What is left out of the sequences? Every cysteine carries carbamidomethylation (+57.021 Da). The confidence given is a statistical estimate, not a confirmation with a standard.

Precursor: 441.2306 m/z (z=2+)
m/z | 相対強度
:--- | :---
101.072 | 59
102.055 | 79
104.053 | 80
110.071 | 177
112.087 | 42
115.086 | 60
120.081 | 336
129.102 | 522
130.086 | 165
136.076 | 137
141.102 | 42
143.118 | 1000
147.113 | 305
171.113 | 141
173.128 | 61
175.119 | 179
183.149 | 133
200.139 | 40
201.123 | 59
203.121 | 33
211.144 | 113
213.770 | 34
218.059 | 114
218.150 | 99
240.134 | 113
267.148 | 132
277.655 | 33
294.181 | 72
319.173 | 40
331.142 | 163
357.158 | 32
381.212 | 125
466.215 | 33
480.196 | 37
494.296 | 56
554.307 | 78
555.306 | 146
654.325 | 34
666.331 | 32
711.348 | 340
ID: GIGCLYAK (confidence 99%)
PTMs: only the fixed ones
Precursor mass error: -1.2 ppm
Intensity explained: 60%
Bonds covered: 6 of 7
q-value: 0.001
Protein's organism: Mus musculus
Stretches of unproven order: G1-I2
Marked peaks: 129.102 -> y(1)-H2O; 130.086 -> y(1)-NH3; 136.076 -> imm(Y); 143.118 -> a(2); 147.113 -> y(1); 171.113 -> b(2); 200.139 -> a(3); 201.123 -> y(2)-NH3; 218.059 -> int(GC); 218.150 -> y(2); 331.142 -> int(IGC); 381.212 -> y(3); 494.296 -> y(4); 654.325 -> y(5); 711.348 -> y(6)

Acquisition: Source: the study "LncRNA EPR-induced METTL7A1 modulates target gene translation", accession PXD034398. Sample organism: Mus musculus. Cleaved with trypsin. MS instrument: Q Exactive.